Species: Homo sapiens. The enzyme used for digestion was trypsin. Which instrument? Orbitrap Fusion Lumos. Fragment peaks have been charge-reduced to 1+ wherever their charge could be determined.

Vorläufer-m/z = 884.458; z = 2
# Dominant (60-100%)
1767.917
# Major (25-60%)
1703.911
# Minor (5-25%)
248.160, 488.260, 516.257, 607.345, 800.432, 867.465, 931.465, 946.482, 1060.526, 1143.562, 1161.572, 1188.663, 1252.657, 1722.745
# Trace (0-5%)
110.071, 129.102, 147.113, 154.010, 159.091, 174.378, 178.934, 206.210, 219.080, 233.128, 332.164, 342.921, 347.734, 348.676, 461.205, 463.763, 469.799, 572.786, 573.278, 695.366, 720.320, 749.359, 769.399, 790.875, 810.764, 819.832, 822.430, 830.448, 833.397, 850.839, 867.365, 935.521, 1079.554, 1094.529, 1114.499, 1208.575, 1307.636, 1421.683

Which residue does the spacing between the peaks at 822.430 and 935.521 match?
Delta = 113.091; match: leucine or isoleucine (L/I) (residue mass 113.084).

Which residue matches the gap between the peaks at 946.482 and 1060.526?
Spacing 114.044 -> asparagine (N), residue mass 114.043.

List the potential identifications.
{"(-17.03)-QGPLHGM(+15.99)LINTPYVTK": "near certain"}

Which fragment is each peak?
110.07,immonium H
129.10,y1-H2O
147.11,y1
248.16,y2
488.26,a5
516.26,b5
573.28,b6
607.35,y5
695.37,y12++
720.32,b7
769.40,b8-CH4SO
800.43,y14++
822.43,y7
833.40,b8
935.52,y8
946.48,b9
1060.53,b10
1143.56,b11-H2O
1161.57,b11
1188.66,y11-CH4SO
1252.66,y11
1421.68,b13
1767.92,precursor

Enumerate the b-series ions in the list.
b5, b6, b7, b8, b9, b10, b11 and b13.

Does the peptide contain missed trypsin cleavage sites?
No.

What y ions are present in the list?
y1, y2, y5, y7, y8, y11, y12 and y14.

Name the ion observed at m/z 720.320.
The peak at m/z 720.320 is b7: the first 7 residues (QGPLHGM), charge 1+.